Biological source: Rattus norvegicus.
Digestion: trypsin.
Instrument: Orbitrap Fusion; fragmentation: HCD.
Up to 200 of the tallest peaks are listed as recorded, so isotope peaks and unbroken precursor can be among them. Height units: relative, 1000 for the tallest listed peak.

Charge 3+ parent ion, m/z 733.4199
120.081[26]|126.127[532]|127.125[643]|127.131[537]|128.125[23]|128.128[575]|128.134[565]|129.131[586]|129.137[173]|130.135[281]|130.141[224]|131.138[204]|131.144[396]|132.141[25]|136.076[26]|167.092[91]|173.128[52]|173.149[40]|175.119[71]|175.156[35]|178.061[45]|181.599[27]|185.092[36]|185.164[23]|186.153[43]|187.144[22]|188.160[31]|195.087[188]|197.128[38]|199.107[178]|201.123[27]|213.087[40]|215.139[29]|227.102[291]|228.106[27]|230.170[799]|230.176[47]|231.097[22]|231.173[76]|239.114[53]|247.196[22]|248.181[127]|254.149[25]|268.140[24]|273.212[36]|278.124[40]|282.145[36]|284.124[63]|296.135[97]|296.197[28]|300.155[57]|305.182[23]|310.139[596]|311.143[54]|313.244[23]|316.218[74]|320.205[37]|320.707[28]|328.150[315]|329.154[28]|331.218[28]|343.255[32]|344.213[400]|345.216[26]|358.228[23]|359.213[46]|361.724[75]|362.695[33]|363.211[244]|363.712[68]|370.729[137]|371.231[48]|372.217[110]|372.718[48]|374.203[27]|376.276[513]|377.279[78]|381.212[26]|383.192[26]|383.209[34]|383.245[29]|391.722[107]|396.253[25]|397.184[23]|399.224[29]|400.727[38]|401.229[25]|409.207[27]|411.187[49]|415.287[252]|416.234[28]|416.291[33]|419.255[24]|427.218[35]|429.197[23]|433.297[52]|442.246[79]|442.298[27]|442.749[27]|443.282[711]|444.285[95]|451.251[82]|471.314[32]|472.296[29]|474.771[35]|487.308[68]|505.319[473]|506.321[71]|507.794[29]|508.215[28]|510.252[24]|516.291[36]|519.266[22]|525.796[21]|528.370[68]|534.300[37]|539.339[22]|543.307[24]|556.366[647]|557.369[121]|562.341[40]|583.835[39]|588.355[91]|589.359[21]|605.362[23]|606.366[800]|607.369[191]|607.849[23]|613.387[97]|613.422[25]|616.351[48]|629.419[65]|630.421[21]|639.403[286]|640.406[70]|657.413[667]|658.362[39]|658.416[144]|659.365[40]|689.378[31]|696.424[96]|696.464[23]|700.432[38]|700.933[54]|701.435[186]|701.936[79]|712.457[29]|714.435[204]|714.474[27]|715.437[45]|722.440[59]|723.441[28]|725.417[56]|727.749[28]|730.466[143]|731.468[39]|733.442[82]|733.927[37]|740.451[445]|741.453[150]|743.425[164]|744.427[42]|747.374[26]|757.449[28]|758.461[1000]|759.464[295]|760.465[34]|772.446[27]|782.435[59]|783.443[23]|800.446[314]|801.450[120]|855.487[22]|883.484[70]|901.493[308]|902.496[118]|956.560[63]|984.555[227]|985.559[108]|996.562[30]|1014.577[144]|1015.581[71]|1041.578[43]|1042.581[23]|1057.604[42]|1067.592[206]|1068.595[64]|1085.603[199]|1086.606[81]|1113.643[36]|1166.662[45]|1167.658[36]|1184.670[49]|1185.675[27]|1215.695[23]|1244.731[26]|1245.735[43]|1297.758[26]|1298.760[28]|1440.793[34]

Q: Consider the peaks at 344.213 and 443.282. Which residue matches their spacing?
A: The match is valine (V): gap 99.069, residue mass 99.068.

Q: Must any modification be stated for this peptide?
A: Yes, the peptide carries a TMT 6/10/11-plex tag on the N-terminus and a TMT 6/10/11-plex tag on K16.

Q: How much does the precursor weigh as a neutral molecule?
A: Evaluating 3 × (m/z − 1.00728) gives 2197.238 Da.

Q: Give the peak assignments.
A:
376.276	y1+
505.319	y2+
606.366	y3+
743.425	y4+
372.217	y4++
800.446	y5+
400.727	y5++
901.493	y6+
451.251	y6++
1014.577	y7+
507.794	y7++
1113.643	y8+
607.849	y9++
1440.793	y11+
344.213	b1+
443.282	b2+
556.366	b3+
657.413	b4+
758.461	b5+
984.555	b7+
1085.603	b8+
1184.670	b9+
1297.758	b10+
487.308	y2-H2O+
588.355	y3-H2O+
725.417	y4-H2O+
363.211	y4-H2O++
782.435	y5-H2O+
391.722	y5-H2O++
883.484	y6-H2O+
442.246	y6-H2O++
996.562	y7-H2O+
539.339	b3-NH3+
639.403	b4-H2O+
740.451	b5-H2O+
1067.592	b8-H2O+
1166.662	b9-H2O+
316.218	a1+
415.287	a2+
528.370	a3+
629.419	a4+
730.466	a5+
956.560	a7+
1057.604	a8+
727.749	precursor-NH3+++
167.092	GH-CO internal
173.128	TV-CO internal
187.144	LT-CO internal
195.087	GH internal
197.128	LT-H2O internal
199.107	TP internal
201.123	TV internal
213.087	ET-H2O internal
215.139	LT internal
227.102	PE internal
231.097	ET internal
239.114	HT internal
278.124	TGH-H2O internal
282.145	TTP-H2O internal
296.135	TGH internal
300.155	TTP internal
310.139	TPE-H2O internal
328.150	TPE internal
371.231	VLTG internal
397.184	TGHT internal
427.218	PETV internal
429.197	TTPE internal
230.170	cleaved tag
126.127	tag reporter
127.125	tag reporter
127.131	tag reporter
128.125	tag reporter
128.128	tag reporter
128.134	tag reporter
129.131	tag reporter
129.137	tag reporter
130.135	tag reporter
130.141	tag reporter
131.138	tag reporter
131.144	tag reporter
132.141	tag reporter isotope
228.106	PE internal isotope
231.173	cleaved tag isotope
311.143	TPE-H2O internal isotope
329.154	TPE internal isotope
345.216	b1+ isotope
363.712	y4-H2O++ isotope
372.718	y4++ isotope
377.279	y1+ isotope
401.229	y5++ isotope
416.291	a2+ isotope
442.749	y6-H2O++ isotope
444.285	b2+ isotope
506.321	y2+ isotope
557.369	b3+ isotope
589.359	y3-H2O+ isotope
607.369	y3+ isotope
630.421	a4+ isotope
640.406	b4-H2O+ isotope
658.416	b4+ isotope
731.468	a5+ isotope
741.453	b5-H2O+ isotope
744.427	y4+ isotope
759.464	b5+ isotope
760.465	b5+ 2nd isotope
783.443	y5-H2O+ isotope
801.450	y5+ isotope
902.496	y6+ isotope
985.559	b7+ isotope
1015.581	y7+ isotope
1068.595	b8-H2O+ isotope
1086.606	b8+ isotope
1167.658	b9-H2O+ isotope
1185.675	b9+ isotope
1298.760	b10+ isotope

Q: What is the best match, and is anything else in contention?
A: (tmt)-NVLTTPETVLTGHTEK(tmt)
Confidence: 0.99

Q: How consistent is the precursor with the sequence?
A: Theoretical m/z 733.4193; mass error +0.9 ppm.

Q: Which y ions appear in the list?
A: y1, y2, y3, y4, y5, y6, y7, y8, y9 and y11.